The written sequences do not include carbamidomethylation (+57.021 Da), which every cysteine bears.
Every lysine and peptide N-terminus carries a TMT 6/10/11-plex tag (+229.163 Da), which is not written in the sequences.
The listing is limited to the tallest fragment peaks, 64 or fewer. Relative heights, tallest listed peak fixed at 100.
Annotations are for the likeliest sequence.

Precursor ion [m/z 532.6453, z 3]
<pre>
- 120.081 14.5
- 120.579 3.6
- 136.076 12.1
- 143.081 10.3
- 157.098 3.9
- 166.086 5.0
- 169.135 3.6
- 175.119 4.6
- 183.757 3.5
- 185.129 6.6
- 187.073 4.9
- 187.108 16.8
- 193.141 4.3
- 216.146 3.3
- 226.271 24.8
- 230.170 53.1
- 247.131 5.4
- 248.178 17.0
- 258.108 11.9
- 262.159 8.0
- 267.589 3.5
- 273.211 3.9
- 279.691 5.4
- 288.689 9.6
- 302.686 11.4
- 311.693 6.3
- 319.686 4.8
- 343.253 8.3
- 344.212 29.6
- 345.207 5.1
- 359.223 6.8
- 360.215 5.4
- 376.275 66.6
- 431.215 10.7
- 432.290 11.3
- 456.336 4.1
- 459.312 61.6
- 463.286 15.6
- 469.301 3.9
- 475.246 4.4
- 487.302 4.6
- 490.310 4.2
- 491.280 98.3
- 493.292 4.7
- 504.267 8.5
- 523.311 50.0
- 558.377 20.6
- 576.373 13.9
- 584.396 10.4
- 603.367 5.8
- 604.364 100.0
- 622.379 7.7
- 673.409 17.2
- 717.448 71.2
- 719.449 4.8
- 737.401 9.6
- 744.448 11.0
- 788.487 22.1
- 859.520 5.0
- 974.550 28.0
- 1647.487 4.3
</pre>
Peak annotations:
376.275,y1
523.311,y2
262.159,y2 2+
622.379,y3
311.693,y3 2+
737.401,y4
344.212,b1
491.280,b2
604.364,b3
717.448,b4
788.487,b5
859.520,b6
974.550,b7
459.312,y2-CH4SO
558.377,y3-CH4SO
279.691,y3-CH4SO 2+
673.409,y4-CH4SO
744.448,y5-CH4SO
463.286,a2
576.373,a3
143.081,internal AA
185.129,internal LA
187.073,internal AD
258.108,internal AAD
120.081,immonium F
230.170,intact tag
Proposed peptide: NFILAADVM[Oxidation]K - 99%
PTMs: oxidation on M9
Precursor mass error: -1.1 ppm
Explained intensity: 75%
Bonds covered: 9 of 9
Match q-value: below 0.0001
Protein match: Cleavage and polyadenylation specificity factor subunit 1 (CPSF1, Q10570)
Protein positions: 1220-1229
Protein's organism: Homo sapiens
Stretches of unproven order: none

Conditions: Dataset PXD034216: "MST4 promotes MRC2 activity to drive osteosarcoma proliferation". The sample was prepared from Homo sapiens. Recorded for this sample: strain: SaOS-2; material: osteosarcoma cells; tmt mix: MST4 overexpression and empty vector control, three replicates each. The digesting enzyme was trypsin. For these measurements the instrument was Orbitrap Fusion and fragmentation was done by HCD.